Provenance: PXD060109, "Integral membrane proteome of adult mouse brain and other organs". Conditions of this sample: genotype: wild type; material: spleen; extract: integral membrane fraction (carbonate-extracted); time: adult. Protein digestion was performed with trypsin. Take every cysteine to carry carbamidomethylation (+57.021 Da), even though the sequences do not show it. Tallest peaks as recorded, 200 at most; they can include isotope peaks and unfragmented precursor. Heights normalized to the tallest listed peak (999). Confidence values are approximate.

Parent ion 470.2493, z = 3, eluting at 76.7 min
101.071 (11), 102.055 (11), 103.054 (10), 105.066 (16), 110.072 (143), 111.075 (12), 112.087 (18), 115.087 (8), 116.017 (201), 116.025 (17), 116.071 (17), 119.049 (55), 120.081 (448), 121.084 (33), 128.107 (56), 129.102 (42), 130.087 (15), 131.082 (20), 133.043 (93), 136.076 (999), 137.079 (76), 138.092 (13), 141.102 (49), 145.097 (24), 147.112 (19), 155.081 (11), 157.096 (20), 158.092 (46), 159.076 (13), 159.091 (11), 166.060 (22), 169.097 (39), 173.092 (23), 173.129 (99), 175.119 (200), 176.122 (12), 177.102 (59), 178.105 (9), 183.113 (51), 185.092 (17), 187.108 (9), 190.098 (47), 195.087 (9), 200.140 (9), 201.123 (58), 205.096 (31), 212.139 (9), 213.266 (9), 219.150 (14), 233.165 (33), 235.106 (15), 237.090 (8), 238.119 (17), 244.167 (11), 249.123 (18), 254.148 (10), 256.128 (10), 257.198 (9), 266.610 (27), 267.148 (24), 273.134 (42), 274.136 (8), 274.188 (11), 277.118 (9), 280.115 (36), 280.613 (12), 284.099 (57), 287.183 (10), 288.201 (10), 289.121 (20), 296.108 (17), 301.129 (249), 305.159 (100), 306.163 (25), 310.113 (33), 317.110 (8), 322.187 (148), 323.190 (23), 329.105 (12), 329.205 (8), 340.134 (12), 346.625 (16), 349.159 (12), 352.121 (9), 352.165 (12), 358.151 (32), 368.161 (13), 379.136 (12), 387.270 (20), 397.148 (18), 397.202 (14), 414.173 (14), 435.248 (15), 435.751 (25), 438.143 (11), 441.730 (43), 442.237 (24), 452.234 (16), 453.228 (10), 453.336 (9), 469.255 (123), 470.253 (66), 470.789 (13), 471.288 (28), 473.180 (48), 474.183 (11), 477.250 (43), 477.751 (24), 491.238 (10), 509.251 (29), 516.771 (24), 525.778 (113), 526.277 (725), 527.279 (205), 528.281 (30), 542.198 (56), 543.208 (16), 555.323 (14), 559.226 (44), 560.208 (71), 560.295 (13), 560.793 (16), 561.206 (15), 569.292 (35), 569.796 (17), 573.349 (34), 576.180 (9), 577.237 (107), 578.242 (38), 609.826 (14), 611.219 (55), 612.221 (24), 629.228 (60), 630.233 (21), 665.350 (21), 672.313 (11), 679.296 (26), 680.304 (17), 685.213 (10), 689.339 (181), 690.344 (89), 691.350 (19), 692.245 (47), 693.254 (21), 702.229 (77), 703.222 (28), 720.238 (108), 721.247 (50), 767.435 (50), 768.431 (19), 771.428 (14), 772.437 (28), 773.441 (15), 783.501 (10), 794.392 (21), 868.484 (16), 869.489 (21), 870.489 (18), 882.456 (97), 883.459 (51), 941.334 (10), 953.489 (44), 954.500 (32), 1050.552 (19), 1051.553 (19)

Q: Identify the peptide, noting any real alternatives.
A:
  VTASPAN(deam)GHWLVR	almost certain, 99%

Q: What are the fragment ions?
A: 110.072 = imm H, 111.075 = imm H 13C, 112.087 = imm R-NH3, 158.092 = y1-NH3, 159.091 = imm W, 173.129 = a2, 175.119 = y1, 176.122 = y1 13C, 183.113 = b2-H2O, 201.123 = b2, 244.167 = a3, 254.148 = b3-H2O, 274.188 = y2, 387.270 = y3, 441.730 = y7 2+, 477.250 = y8 2+, 477.751 = y8 2+ 13C, 525.778 = y9 2+, 569.292 = y10 2+, 569.796 = y10 2+ 13C, 573.349 = y4, 767.435 = y6, 768.431 = y6 13C, 882.456 = y7, 883.459 = y7 13C, 953.489 = y8, 954.500 = y8 13C, 1050.552 = y9, 1051.553 = y9 13C

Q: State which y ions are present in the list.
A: y1, y2, y3, y4, y6, y7, y8, y9 and y10.

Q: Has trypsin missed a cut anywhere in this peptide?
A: None.

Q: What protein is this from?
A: Erythroid membrane-associated protein (Ermap, Q9JLN5), residues 411 to 423.